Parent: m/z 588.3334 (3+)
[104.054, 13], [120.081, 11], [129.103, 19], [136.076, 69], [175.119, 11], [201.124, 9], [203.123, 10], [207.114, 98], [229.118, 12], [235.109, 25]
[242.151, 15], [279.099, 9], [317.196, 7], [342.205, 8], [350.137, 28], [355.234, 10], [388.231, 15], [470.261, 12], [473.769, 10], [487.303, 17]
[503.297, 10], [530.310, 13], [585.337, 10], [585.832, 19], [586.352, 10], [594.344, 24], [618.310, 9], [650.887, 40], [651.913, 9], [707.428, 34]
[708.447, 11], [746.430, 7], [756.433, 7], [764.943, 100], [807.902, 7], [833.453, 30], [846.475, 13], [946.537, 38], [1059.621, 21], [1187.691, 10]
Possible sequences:
- AYDLLQIISKDEKAR (99%)
Modified residues: none
Elemental formula: C78H131N21O25
Calculated monoisotopic mass: 1761.9625 Da
Cleavages seen: 10 of 14
From protein: PD-(D/E)XK nuclease family transposase (DEACI_2145, A0A8S0X265)
Residues: 227-241
Explained peaks: 136.076: Y immonium; 175.119: y1; 201.124: internal IS; 207.114: a2; 229.118: internal DL; 235.109: b2; 242.151: internal LQ; 279.099: internal YD; 342.205: internal DLL; 350.137: b3; 355.234: internal LLQ; 470.261: internal DLLQ; 473.769: y8++; 503.297: y4; 530.310: y9++; 585.337: y10-H2O++; 585.832: y10-NH3++; 594.344: y10++; 650.887: y11++; 707.428: y12++; 756.433: y13-NH3++; 764.943: y13++; 833.453: y7; 846.475: y14++; 946.537: y8; 1059.621: y9; 1187.691: y10

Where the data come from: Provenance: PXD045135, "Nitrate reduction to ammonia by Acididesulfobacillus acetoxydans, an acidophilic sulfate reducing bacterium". The specimen is from Acididesulfobacillus acetoxydans. Experimental condition: strain: DSM 29876; material: cells; medium: anoxic basal medium with glycerol and yeast extract; time: mid-exponential phase; treatment: sulfate as electron acceptor (20 mM sulfate). enzyme=trypsin. For these measurements the instrument was Orbitrap Exploris 480 and fragmentation was done by HCD.